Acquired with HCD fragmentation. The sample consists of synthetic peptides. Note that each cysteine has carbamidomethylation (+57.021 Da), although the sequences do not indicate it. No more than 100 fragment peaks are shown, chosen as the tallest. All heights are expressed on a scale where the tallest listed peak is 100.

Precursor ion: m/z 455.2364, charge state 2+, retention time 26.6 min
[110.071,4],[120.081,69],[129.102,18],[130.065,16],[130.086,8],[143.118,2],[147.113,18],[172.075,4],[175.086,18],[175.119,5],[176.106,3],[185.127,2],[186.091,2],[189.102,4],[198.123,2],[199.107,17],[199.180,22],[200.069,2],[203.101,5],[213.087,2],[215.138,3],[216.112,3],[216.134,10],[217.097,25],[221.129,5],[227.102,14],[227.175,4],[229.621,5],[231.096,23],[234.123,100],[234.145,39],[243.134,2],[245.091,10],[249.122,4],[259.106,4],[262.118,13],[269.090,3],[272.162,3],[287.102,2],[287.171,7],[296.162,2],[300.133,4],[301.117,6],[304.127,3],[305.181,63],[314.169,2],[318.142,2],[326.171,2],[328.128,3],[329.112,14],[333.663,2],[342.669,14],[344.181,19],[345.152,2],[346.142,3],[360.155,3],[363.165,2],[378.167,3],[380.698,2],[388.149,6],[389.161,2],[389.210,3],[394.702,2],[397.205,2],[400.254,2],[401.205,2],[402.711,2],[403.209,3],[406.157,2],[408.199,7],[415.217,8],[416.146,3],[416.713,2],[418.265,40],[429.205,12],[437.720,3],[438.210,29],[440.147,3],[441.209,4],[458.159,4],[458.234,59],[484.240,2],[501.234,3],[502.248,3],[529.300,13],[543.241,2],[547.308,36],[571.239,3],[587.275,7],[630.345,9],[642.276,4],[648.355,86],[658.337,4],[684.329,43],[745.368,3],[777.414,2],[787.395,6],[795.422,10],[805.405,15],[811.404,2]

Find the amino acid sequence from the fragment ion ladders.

The precursor at m/z 455.2364, charge 2+, has a neutral mass of 908.458 Da.

y series read C-terminus first; origin at water plus a proton (19.018):
y1 147.113: +128.095 = K
y2 234.145: +87.032 = S
y3 305.181: +71.036 = A
y4 418.265: +113.084 = L/I
y5 547.308: +129.043 = E
y6 648.355: +101.047 = T
y7 795.422: +147.067 = F
Last y -> MH+ (whole peptide): 114.04 = N

From the N-terminus, the b series, with one proton (1.007) as its origin:
b2 262.118: +261.111 = a gap (could be F + N, in either order)
b3 363.165: +101.047 = T

The peptide comes out as NFTEIASK, calculated mass 908.460 Da. Telling L from I takes more than these masses.

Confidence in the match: 99%
Peak labels:
- immonium F, 120.081
- y1-H2O, 129.102
- y1-NH3, 130.086
- y1, 147.113
- int IA, 185.127
- int TE-CO, 203.101
- int TE-H2O, 213.087
- int EI-CO, 215.138
- y2-H2O, 216.134
- int FT-CO, 221.129
- int TE, 231.096
- a2, 234.123
- y2, 234.145
- int EI, 243.134
- b2-NH3, 245.091
- int FT, 249.122
- b2, 262.118
- int IAS, 272.162
- y3-H2O, 287.171
- int EIA-H2O, 296.162
- y3, 305.181
- int EIA, 314.169
- int TEI-H2O, 326.171
- int TEI, 344.181
- b3-H2O, 345.152
- b3-NH3, 346.142
- int FTE-H2O, 360.155
- b3, 363.165
- int FTE, 378.167
- y7-H2O²⁺, 389.210
- y4-H2O, 400.254
- int EIAS, 401.205
- int TEIA, 415.217
- y4, 418.265
- y5-H2O, 529.300
- y5, 547.308
- y6-H2O, 630.345
- y6, 648.355
- y7-H2O, 777.414
- y7, 795.422